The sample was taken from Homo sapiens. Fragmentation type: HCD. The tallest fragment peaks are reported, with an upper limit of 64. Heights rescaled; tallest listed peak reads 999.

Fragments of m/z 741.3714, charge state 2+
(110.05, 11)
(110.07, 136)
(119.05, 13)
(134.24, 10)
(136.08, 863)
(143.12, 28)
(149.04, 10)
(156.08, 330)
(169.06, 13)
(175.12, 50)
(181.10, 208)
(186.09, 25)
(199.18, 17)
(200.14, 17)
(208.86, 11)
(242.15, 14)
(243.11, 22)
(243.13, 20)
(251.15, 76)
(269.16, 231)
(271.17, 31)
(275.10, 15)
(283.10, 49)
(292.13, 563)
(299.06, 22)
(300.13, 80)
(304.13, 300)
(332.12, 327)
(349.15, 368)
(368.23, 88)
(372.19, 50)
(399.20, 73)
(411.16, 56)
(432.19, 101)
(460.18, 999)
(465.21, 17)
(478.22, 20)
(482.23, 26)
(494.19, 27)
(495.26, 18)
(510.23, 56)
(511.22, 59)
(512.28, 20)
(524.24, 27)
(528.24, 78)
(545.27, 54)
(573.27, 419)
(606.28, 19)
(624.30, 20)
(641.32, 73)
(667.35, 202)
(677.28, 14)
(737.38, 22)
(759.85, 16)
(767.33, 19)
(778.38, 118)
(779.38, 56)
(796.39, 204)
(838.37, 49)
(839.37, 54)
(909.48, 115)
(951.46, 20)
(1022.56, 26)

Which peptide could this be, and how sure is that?
(pyro)-QGYQLIEGNQVLH (prob. 0.99)

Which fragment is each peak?
460.18 → b4
136.08 → imm Y
292.13 → internal-YQ
573.27 → b5
349.15 → internal-GYQ
156.08 → y1
332.12 → b3
304.13 → a3
269.16 → y2
796.39 → y7
667.35 → y6
110.07 → imm H
778.38 → y7-H2O
909.48 → y8
432.19 → a4
368.23 → y3
300.13 → internal-GNQ
251.15 → y2-H2O
399.20 → internal-GNQV
545.27 → a5
1022.56 → y9
243.11 → internal-NQ
243.13 → internal-IE
242.15 → internal-QL
169.06 → b2